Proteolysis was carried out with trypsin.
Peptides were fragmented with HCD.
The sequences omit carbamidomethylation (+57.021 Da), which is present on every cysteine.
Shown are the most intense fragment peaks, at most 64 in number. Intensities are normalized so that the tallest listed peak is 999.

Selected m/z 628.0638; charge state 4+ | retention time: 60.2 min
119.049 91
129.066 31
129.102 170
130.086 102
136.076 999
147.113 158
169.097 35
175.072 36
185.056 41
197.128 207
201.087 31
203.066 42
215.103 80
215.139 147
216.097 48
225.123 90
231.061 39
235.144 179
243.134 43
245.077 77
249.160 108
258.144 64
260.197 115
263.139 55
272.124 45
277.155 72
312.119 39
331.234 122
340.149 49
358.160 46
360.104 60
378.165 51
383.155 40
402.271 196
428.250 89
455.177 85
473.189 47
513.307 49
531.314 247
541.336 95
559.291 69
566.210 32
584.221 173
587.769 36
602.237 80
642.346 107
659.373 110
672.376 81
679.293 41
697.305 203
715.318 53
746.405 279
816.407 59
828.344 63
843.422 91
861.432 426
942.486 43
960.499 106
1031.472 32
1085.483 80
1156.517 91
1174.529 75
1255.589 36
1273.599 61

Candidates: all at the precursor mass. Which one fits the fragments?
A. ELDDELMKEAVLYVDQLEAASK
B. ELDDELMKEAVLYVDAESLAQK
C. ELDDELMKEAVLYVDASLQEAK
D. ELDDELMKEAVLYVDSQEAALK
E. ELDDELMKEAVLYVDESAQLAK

Choose D, ELDDELMKEAVLYVDSQEAALK. The b and y ion matches total 12 for A, 12 for B, 12 for C, 16 for D and 13 for E.

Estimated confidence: 0.99
Peak annotations:
| m/z | ion |
|---|---|
| 129.102 | y1-H2O |
| 130.086 | y1-NH3 |
| 136.076 | immonium Y |
| 147.113 | y1 |
| 175.072 | int. DS-CO |
| 185.056 | int. DS-H2O |
| 201.087 | int. EA |
| 203.066 | int. DS |
| 215.103 | int. VD |
| 215.139 | a2 |
| 216.097 | int. SQ |
| 225.123 | b2-H2O |
| 231.061 | int. DD |
| 235.144 | int. YV-CO |
| 243.134 | b2 |
| 245.077 | int. DE |
| 249.160 | int. LY-CO |
| 258.144 | int. KE |
| 260.197 | y2 |
| 263.139 | int. YV |
| 272.124 | int. EAA |
| 277.155 | int. LY |
| 331.234 | y3 |
| 340.149 | b3-H2O |
| 358.160 | b3 |
| 360.104 | int. DDE |
| 378.165 | int. YVD |
| 402.271 | y4 |
| 428.250 | int. KEAV |
| 455.177 | b4-H2O |
| 473.189 | b4 |
| 513.307 | y5-H2O |
| 531.314 | y5 |
| 584.221 | b5-H2O |
| 587.769 | b10^2 |
| 642.346 | y6-NH3 |
| 659.373 | y6 |
| 697.305 | b6-H2O |
| 715.318 | b6 |
| 746.405 | y7 |
| 828.344 | b7-H2O |
| 843.422 | y8-H2O |
| 861.432 | y8 |
| 942.486 | y9-H2O |
| 960.499 | y9 |
| 1085.483 | b9-H2O |
| 1156.517 | b10-H2O |
| 1174.529 | b10 |
| 1255.589 | b11-H2O |
| 1273.599 | b11 |